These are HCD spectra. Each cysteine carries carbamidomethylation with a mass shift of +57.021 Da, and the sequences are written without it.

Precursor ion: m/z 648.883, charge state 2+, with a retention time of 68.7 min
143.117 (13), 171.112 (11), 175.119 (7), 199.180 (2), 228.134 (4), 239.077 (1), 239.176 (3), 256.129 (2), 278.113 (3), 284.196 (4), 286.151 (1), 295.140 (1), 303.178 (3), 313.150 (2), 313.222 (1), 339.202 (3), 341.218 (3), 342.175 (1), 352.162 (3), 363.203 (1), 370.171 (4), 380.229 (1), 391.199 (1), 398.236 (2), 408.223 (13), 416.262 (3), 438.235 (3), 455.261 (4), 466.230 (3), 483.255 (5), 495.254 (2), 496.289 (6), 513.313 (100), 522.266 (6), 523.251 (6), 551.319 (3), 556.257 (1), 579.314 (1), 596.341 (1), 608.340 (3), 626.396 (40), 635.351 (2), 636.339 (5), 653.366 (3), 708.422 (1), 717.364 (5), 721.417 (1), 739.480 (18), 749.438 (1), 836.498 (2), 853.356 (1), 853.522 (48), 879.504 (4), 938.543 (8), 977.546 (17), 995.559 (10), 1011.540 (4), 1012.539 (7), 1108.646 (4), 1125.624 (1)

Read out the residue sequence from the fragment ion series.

Precursor m/z 648.883 at 2+ works out to 1295.751 Da neutral mass.

y series, C-terminal end first, starting from the mass of water plus a proton (19.018):
y1 175.119: +156.101 = R
y2 303.178: +128.059 = Q
y3 416.262: +113.084 = L/I
y4 513.313: +97.051 = P
y5 626.396: +113.083 = L/I
y6 739.480: +113.084 = L/I
y7 853.522: +114.042 = N
Last y ion to whole peptide (MH+): 443.24 = a gap that this step does not resolve

Result: (443.24 Da)NLLPLQR, incomplete where a mass is shown. L stands for leucine or isoleucine, which have the same mass.

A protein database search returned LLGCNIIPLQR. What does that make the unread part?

Gap 443.24 -> LLGC(+57.02) (443.220)
The peptide's calculated mass is 1295.738 Da.

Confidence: probable
Explained peaks: 175.12 y1, 303.18 y2, 416.26 y3, 513.31 y4, 626.40 y5, 739.48 y6, 853.52 y7, 284.20 b3, 286.15 y2-NH3, 496.29 y4-NH3, 836.50 y7-NH3, 977.55 b9-NH3, 199.18 a2, 143.12 internal LG-CO, 171.11 internal LG, 228.13 internal NI, 339.20 internal PLQ, 341.22 internal NII